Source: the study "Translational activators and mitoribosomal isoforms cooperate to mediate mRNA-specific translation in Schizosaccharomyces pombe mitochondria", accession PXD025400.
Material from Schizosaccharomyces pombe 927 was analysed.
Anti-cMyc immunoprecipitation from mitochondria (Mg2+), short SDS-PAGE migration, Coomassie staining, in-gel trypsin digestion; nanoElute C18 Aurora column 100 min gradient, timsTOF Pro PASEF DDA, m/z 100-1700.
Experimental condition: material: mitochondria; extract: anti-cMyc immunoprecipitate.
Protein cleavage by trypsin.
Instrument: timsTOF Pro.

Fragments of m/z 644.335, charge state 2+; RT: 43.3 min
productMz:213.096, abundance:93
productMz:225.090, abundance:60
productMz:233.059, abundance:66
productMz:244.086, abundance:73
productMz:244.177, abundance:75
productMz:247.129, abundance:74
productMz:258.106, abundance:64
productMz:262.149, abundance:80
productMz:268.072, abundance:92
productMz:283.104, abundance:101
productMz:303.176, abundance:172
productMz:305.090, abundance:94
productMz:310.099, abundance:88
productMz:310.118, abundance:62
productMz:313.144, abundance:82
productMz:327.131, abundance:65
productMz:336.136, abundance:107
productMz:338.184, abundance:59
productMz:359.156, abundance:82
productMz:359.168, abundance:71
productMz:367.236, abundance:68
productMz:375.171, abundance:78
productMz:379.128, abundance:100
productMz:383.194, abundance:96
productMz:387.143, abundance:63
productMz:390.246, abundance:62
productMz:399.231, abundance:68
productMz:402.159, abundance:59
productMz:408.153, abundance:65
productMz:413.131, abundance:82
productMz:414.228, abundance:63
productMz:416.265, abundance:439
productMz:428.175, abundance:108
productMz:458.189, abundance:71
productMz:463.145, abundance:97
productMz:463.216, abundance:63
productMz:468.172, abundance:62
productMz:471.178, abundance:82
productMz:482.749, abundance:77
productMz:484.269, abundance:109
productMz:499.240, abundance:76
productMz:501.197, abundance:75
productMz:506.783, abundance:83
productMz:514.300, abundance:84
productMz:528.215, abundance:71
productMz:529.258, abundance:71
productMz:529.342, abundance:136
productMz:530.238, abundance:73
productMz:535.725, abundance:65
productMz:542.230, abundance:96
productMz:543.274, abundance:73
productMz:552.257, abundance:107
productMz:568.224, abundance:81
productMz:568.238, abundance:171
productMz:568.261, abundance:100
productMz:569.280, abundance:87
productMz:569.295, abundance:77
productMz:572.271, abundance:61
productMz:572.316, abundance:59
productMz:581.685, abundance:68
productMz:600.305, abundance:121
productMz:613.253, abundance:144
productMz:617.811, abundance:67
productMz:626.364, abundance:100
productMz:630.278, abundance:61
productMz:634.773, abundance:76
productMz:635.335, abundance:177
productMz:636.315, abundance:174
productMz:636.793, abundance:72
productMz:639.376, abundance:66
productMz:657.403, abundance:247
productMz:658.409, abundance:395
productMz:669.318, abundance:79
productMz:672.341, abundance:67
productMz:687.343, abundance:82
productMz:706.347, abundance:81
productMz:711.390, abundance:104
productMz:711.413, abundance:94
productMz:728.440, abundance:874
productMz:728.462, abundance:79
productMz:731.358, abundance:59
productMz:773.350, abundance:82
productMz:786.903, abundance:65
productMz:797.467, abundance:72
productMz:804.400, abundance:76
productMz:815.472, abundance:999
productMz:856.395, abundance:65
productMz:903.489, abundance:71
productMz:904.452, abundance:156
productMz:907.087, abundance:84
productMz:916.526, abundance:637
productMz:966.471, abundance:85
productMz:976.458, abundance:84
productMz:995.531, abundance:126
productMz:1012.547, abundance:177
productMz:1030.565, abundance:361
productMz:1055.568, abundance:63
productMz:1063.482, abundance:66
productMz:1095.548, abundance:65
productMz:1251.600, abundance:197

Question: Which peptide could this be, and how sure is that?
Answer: AGENTSAQLLQR
Match confidence: 0.99
Lower-ranked matches: none in contention

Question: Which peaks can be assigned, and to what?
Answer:
258.106,b(3)+
303.176,y(2)+
399.231,y(3)-NH3+
402.159,internal GENT
416.265,y(3)+
506.783,y(9)-H2O++
529.342,y(4)+
600.305,y(11)-NH3++
613.253,b(7)-H2O+
635.335,parent-H2O++
657.403,y(5)+
711.413,y(6)-NH3+
728.440,y(6)+
797.467,y(7)-H2O+
815.472,y(7)+
916.526,y(8)+
1012.547,y(9)-H2O+
1030.565,y(9)+
1095.548,b(11)-H2O+

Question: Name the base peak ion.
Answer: Assignment for m/z 815.472: y(7)+, i.e. the last 7 residues (SAQLLQR), charge 1+.